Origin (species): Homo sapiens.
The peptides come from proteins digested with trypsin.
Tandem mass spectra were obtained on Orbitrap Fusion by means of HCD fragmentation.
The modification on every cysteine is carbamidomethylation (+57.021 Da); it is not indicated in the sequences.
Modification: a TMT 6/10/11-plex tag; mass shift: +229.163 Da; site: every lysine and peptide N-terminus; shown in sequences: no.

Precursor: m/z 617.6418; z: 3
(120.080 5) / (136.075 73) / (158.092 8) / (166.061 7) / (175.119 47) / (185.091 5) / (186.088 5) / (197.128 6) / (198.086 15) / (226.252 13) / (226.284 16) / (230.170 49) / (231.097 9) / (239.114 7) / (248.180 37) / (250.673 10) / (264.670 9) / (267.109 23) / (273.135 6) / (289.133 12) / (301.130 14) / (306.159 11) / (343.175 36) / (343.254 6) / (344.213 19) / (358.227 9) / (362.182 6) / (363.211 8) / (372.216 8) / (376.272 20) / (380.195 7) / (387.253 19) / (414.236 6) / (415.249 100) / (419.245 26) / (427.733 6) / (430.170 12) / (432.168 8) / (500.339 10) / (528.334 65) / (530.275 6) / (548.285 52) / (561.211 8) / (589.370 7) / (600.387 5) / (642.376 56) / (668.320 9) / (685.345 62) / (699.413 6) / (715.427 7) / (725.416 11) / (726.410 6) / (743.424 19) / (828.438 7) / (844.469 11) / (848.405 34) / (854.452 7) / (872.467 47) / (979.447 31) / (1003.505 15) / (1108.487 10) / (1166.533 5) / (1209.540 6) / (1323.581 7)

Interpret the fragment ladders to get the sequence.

Neutral mass 1849.904 Da (precursor m/z 617.6418, 3+).

y series, read from the C-terminus, starting from water plus a proton (19.018):
y1 175.119: +156.101 = R
y2 306.159: +131.040 = M
y3 419.245: +113.086 = L/I
y4 548.285: +129.040 = E
y5 685.345: +137.060 = H
y6 848.405: +163.060 = Y
y7 979.447: +131.042 = M
y8 1108.487: +129.040 = E
y9 1209.540: +101.053 = T
y10 1323.581: +114.041 = N
Whole peptide (MH+) minus the last y ion: 527.33 = an unread stretch

b ladder, starting at 1.007 for a proton, read from the N-terminus:
b1 344.213: +343.206 = N with the terminal +229.16
b2 415.249: +71.036 = A
b3 528.334: +113.085 = L/I
b4 642.376: +114.042 = N
b5 743.424: +101.048 = T
b6 872.467: +129.043 = E
b7 1003.505: +131.038 = M

NAINTEMYHEIMR, calculated mass 1849.902 Da, is the peptide that was matched. The masses do not tell L from I, so that choice is not read from the ladders.

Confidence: very high, 99%
Interpreted peaks: b2 415.25, Y immonium 136.08, b3 528.33, y5 685.35, b4 642.38, y4 548.29, cleaved tag 230.17, b6 872.47, y1 175.12, y5 2+ 343.18, y6 848.41, y7 979.45, y3 419.25, internal HE 267.11, a2 387.25, b1 344.21, b5 743.42, b7 1003.51, internal YH 301.13, y2-NH3 289.13, internal YHE 430.17, y2 306.16, a6 844.47, b5-H2O 725.42, y8 1108.49, a3 500.34, y5-NH3 668.32, internal TE 231.10, y1-NH3 158.09, internal MYH 432.17, internal EMYH 561.21, internal HEI 380.20, b6-H2O 854.45, y10 1323.58, a5 715.43, internal HE-CO 239.11, internal YH-CO 273.14, y9 1209.54, y4-H2O 530.28, internal HEI-H2O 362.18